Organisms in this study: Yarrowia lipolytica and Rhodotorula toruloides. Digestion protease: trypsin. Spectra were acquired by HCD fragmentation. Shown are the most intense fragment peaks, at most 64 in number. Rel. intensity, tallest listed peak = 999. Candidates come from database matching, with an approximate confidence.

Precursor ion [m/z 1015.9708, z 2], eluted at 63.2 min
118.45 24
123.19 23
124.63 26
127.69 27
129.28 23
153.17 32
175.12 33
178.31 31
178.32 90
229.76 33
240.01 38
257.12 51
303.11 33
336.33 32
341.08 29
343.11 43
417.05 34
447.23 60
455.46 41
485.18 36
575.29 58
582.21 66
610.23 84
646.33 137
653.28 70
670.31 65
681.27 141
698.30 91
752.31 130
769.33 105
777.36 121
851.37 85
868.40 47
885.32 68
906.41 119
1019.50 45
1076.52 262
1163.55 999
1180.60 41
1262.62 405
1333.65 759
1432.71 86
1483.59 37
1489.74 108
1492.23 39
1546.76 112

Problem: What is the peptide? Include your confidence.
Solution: AANC(+125.05)GGVAVSGLEMAQNSAR, probability 0.99

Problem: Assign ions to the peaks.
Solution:
m/z 1163.55: y11
m/z 1333.65: y13
m/z 1262.62: y12
m/z 1076.52: y10
m/z 681.27: b7-NH3
m/z 646.33: y6
m/z 752.31: b8-NH3
m/z 777.36: y7
m/z 906.41: y8
m/z 1546.76: y16
m/z 1489.74: y15
m/z 769.33: b8
m/z 698.30: b7
m/z 1432.71: y14
m/z 851.37: b9-NH3
m/z 447.23: y4
m/z 575.29: y5
m/z 257.12: b3
m/z 868.40: b9
m/z 1019.50: y9
m/z 343.11: NC(+125.05) internal
m/z 485.18: b4
m/z 175.12: y1